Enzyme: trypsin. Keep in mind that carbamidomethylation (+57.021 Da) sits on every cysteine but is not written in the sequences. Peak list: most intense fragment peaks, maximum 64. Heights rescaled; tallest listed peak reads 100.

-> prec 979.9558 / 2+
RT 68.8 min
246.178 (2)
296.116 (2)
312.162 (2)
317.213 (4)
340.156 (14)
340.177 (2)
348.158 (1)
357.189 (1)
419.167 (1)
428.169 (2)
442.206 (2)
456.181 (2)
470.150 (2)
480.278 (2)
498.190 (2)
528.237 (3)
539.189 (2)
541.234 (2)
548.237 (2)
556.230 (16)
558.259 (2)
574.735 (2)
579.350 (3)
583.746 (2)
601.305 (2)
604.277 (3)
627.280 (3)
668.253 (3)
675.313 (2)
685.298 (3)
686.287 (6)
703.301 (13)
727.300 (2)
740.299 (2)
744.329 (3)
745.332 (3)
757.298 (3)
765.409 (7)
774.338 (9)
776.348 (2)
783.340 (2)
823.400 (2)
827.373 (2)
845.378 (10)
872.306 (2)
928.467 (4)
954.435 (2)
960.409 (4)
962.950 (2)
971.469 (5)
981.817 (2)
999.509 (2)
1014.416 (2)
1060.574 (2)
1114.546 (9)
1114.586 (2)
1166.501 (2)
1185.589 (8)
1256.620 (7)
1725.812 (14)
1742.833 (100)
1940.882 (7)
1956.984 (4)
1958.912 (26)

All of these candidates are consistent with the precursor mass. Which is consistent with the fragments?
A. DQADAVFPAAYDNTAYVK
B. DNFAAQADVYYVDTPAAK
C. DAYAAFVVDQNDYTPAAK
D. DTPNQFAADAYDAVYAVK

D

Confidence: firm
Peak labels: 246.18 = y2, 317.21 = y3, 480.28 = y4, 528.24 = a5, 556.23 = b5, 579.35 = y5, 685.30 = b6-H2O, 686.29 = b6-NH3, 703.30 = b6, 765.41 = y7, 774.34 = b7, 823.40 = y15^2+, 827.37 = b8-H2O, 845.38 = b8, 928.47 = y8, 960.41 = b9, 999.51 = y9, 1014.42 = b10-NH3, 1114.55 = y10, 1185.59 = y11, 1256.62 = y12, 1725.81 = y16-NH3, 1742.83 = y16, 1958.91 = precursor